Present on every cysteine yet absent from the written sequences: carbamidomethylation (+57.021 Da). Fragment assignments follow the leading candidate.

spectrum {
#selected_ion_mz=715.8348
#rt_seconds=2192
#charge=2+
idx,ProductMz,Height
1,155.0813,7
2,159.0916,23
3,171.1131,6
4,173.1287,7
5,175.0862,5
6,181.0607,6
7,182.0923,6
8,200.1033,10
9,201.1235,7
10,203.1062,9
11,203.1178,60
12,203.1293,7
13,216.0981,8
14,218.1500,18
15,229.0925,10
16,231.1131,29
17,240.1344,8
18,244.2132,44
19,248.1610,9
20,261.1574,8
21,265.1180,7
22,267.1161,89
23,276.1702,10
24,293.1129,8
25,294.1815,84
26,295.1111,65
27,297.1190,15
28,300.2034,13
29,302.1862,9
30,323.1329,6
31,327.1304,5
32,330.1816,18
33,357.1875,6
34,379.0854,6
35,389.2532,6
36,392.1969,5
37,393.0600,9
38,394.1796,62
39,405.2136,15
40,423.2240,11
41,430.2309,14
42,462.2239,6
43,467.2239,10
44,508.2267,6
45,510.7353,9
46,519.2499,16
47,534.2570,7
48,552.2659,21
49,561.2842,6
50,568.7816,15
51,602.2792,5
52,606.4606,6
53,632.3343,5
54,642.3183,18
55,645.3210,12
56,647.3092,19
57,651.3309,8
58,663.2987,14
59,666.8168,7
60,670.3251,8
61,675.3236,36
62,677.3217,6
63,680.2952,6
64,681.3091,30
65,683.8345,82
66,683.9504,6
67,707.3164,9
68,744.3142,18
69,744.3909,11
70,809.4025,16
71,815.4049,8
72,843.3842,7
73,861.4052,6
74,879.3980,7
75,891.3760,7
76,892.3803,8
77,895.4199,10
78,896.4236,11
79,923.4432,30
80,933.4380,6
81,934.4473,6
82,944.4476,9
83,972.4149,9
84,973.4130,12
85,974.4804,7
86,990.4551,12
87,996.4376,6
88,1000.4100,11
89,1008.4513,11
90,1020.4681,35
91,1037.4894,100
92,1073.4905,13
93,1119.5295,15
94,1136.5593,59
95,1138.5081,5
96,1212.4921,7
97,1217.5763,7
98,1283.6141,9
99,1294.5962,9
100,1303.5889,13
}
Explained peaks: y2 +FK (294.1815); y3 +E (423.2240); y4 +E (552.2659); y5 +E (681.3091); y6 +K (809.4025); y7 +N (923.4432); y7^2 (462.2239); y8 +N (1037.4894); y8^2 (519.2499); y9 +V (1136.5593); y9^2 (568.7816); y10 +F (1283.6141); y10^2 (642.3183); b2 +M[+15.9949]F (295.1111); b3 +V (394.1796); b4 +N (508.2267); b7 +NKE (879.3980); b8 +E (1008.4513); y2-H2O (276.1702); y3-H2O (405.2136); y4-H2O (534.2570); y5-H2O (663.2987); y8-NH3 (1020.4681); y8-NH3^2 (510.7353); y9-NH3 (1119.5295); b2-CH4SO (231.1131); b3-CH4SO (330.1816); b7-CH4SO (815.4049); b8-CH4SO (944.4476); b9-CH4SO (1073.4905); a2 (267.1161); precursor-CH4SO^2 (683.8345); precursor-NH3^2 (707.3164); int NN (229.0925); int NNK (357.1875)
Best match: M[+15.9949]FVNNKEEEFK 99%
Molecular formula: C63H95N15O21S; Calculated monoisotopic mass: 1429.6548 Da; Mass error: +0.2 ppm; Share of listed intensity explained: 58%; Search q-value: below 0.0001; Protein's organism: Entamoeba histolytica; Observed mass: 1429.655 Da; Order not shown by the fragments: F10-K11

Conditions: Source organism: Entamoeba histolytica HM-1:IMSS. Sample conditions: strain: HM-1:IMSS; material: trophozoites; genotype: HA-EhRacM overexpression; treatment: DSP crosslinking; medium: BIS medium; extract: anti-HA co-immunoprecipitation eluate. Proteolysis was carried out with trypsin. The instrument in this experiment was Orbitrap Fusion Lumos.